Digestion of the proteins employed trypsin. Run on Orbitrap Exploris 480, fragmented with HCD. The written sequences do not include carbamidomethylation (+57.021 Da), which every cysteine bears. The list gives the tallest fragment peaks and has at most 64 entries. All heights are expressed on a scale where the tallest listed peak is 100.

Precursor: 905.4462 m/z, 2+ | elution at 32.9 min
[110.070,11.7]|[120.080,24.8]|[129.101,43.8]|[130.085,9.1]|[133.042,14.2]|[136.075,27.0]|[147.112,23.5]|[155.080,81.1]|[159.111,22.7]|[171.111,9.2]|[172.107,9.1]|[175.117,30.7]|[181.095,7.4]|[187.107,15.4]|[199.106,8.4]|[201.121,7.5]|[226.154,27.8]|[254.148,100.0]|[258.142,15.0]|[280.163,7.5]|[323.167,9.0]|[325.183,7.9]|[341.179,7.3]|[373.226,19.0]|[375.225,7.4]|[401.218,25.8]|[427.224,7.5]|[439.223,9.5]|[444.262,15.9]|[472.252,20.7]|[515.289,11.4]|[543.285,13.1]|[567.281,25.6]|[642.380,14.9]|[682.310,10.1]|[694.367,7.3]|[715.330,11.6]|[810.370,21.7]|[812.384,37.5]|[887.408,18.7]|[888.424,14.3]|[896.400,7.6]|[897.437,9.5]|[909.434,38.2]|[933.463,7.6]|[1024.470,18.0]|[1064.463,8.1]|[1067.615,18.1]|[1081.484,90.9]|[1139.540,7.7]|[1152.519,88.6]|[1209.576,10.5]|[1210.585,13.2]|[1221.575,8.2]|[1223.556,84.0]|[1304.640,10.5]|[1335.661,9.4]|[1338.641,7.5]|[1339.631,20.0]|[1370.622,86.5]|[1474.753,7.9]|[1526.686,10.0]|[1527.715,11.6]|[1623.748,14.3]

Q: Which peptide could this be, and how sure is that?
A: SVPGVFAAGDVQDQTYR
Confidence in the match: 0.99

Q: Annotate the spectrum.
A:
120.08  imm. F
136.08  imm. Y
155.08  PG internal
159.11  a2
175.12  y1
187.11  b2
254.15  VPG internal
323.17  b4-H2O
341.18  b4
401.22  PGVF internal
439.22  y3
472.25  PGVFA internal
543.29  PGVFAA internal
567.28  y4
682.31  y5
810.37  y6
812.38  y15 2+
909.43  y7
1024.47  y8
1064.46  y9-NH3
1081.48  y9
1152.52  y10
1223.56  y11
1370.62  y12